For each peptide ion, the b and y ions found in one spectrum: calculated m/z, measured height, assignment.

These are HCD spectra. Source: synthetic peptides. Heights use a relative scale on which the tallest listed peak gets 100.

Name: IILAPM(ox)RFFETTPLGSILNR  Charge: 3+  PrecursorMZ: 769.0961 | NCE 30
175.119 4 y1
227.175 61 b2
289.162 1 y2
340.259 28 b3
402.246 5 y3
411.297 9 b4
435.264 40 y8++
485.788 5 y9++
515.330 3 y4
602.362 6 y5
617.836 3 b10++
659.383 40 y6
668.360 2 b11++
772.468 13 y7
869.520 100 y8
899.469 5 y15++
947.996 47 y16++
952.521 7 b17++
970.568 7 y9
983.514 23 y17++
1009.063 17 b18++
1040.056 54 y18++
1071.616 6 y10
1096.598 3 y19++
1105.623 3 b9
1200.658 2 y11
1234.665 5 b10
1335.713 2 b11
1436.761 10 b12

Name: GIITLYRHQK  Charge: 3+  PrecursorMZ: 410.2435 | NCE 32
147.113 47 y1
171.113 22 b2
275.171 6 y2
366.201 10 y5++
412.230 10 y3
422.743 38 y6++
473.267 100 y7++
529.809 64 y8++
568.331 11 y4
731.395 56 y5
844.479 72 y6
945.526 41 y7

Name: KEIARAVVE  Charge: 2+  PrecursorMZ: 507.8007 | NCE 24
148.060 71 y1
247.129 34 y2
258.145 8 b2
371.229 8 b3
384.740 34 b7++
434.274 100 b8++
573.336 4 y5
598.367 2 b5
644.373 21 y6
757.457 67 y7
768.473 26 b7
886.499 81 y8

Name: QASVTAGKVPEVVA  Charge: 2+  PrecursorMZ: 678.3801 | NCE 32
189.123 67 y2
200.103 95 b2
287.135 44 b3
514.287 100 y5
584.322 19 b12++
613.356 17 y6
743.405 14 b8
798.472 24 y8
842.473 43 b9
869.509 32 y9
970.557 47 y10
1068.568 25 b11
1156.657 19 y12

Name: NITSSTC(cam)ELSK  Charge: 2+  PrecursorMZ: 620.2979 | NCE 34
147.113 6 y1
228.134 30 b2
234.145 12 y2
329.182 6 b3
347.229 10 y3
476.271 7 y4
636.302 12 y5
737.350 13 y6
824.382 22 y7
911.414 38 y8
1012.462 100 y9

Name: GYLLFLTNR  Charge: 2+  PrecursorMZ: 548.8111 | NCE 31
175.119 10 y1
221.092 45 b2
289.162 14 y2
334.176 69 b3
390.210 31 y3
503.294 88 y4
650.362 100 y5
763.446 62 y6
876.530 11 y7

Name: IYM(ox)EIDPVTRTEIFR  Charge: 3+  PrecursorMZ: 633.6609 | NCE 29
175.119 4 y1
277.155 11 b2
322.187 1 y2
424.190 6 b3
435.271 3 y3
461.759 1 y7++
511.293 1 y8++
553.233 4 b4
559.819 100 y9++
617.333 20 y10++
665.362 1 y5
666.317 1 b5
673.875 23 y11++
738.396 58 y12++
811.914 63 y13++
893.446 16 y14++

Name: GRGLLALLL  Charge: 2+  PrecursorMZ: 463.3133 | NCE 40
132.102 18 y1
214.130 5 b2
245.186 14 y2
271.151 2 b3
284.682 1 b6++
384.235 4 b4
497.319 14 b5
568.357 100 b6
681.441 86 b7
794.525 10 b8

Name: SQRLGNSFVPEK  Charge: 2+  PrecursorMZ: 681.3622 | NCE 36
147.113 26 y1
216.098 3 b2
276.155 20 y2
372.193 10 b7++
372.199 10 b3
373.208 100 y3
445.728 1 b8++
472.277 5 y4
485.283 1 b4
495.262 1 b9++
542.305 1 b5
656.347 5 b6
743.379 21 b7
877.441 1 y8
890.448 54 b8
989.516 56 b9
990.525 21 y9
1215.612 6 b11

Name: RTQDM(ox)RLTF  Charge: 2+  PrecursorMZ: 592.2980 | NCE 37
166.086 17 y1
258.156 5 b2
267.134 15 y2
386.215 10 b3
402.693 6 b6++
501.242 100 b4
509.759 2 b8++
536.319 7 y4
648.277 3 b5
683.354 19 y5
798.381 3 y6

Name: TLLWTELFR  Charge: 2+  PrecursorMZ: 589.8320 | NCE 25
175.119 5 y1
215.139 99 b2
322.187 5 y2
328.223 31 b3
426.224 5 y6++
435.271 7 y3
482.766 20 y7++
514.302 10 b4
539.308 2 y8++
564.314 17 y4
615.350 3 b5
665.362 77 y5
744.393 2 b6
851.441 100 y6
964.525 87 y7
1077.609 1 y8

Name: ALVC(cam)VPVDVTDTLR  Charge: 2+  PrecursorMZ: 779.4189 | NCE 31
175.119 2 y1
185.128 13 b2
284.197 9 b3
288.203 1 y2
389.251 5 y3
444.228 12 b4
504.278 1 y4
508.275 7 y9++
543.296 3 b5
557.809 1 y10++
605.325 2 y5
704.394 8 y6
819.421 4 y7
918.489 3 y8
953.512 1 b9
1015.542 100 y9
1114.610 10 y10
1274.641 11 y11
1373.709 2 y12